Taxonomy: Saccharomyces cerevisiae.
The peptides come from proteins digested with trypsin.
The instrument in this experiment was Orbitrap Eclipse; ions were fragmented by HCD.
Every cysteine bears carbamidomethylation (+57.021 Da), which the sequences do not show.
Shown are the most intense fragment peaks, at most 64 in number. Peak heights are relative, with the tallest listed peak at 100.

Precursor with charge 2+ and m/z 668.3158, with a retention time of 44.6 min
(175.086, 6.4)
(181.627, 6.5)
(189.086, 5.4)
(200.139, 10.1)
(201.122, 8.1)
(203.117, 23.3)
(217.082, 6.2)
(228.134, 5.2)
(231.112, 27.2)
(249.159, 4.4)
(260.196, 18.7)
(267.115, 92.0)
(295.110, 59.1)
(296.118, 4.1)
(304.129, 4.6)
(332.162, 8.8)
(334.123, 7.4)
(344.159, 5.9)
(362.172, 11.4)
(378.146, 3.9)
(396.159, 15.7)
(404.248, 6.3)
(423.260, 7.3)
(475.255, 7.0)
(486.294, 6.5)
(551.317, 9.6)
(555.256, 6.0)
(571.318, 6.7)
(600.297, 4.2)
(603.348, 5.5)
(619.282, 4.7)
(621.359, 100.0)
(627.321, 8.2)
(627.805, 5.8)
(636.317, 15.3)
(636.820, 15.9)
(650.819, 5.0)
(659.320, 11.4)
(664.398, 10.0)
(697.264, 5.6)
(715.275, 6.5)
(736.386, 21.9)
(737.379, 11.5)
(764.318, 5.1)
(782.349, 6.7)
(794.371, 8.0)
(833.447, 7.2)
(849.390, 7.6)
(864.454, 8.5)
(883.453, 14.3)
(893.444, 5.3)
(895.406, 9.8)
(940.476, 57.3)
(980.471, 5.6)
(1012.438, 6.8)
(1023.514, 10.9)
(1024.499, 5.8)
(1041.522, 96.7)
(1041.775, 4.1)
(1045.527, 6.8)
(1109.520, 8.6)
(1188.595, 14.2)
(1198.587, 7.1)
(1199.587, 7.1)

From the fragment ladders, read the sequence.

The precursor's neutral mass is 1334.617 Da, given m/z 668.3158 and charge 2+.

The y series goes from the C-terminus, and its starting value is water plus a proton (19.018):
y2 260.196: +241.178 = a gap, perhaps K + L/I
y3 423.260: +163.064 = Y
y5 621.359: +198.099 = a gap, perhaps P + T
y6 736.386: +115.027 = D
y7 883.453: +147.067 = F
y8 940.476: +57.023 = G
y9 1041.522: +101.046 = T
y10 1188.595: +147.073 = F
The whole peptide (MH+) lies 147.03 above the last y ion, matching M(+15.99)

b ions read from the N-terminal end; the starting point is a proton (1.007):
b2 295.110: +294.103 = a gap, perhaps F + M(+15.99), or M + Y
b3 396.159: +101.049 = T
b 715.275: +319.116 = an unread stretch

Partial sequence: M[Oxidation]FTGFD{198.099}Y{241.178}.

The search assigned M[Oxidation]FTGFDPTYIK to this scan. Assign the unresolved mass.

- PT: calculated 198.100, observed 198.099
- IK: calculated 241.179, observed 241.178
Its calculated mass is 1334.622 Da, and the precursor gives 1334.617.

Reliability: firm
Annotation: [(231.112, "b2-CH4SO+"), (260.196, "y2+"), (267.115, "a2+"), (295.110, "b2+"), (332.162, "b3-CH4SO+"), (344.159, "internal PTY-H2O"), (362.172, "internal PTY"), (378.146, "b3-H2O+"), (396.159, "b3+"), (423.260, "y3+"), (475.255, "internal PTYI"), (603.348, "y5-H2O+"), (621.359, "y5+"), (636.317, "prec-CH4SO++"), (636.820, "prec-CH4SO++ isotope"), (697.264, "b6-H2O+"), (715.275, "b6+"), (736.386, "y6+"), (883.453, "y7+"), (940.476, "y8+"), (1012.438, "b9-CH4SO+"), (1023.514, "y9-H2O+"), (1024.499, "y9-NH3+"), (1041.522, "y9+"), (1188.595, "y10+")]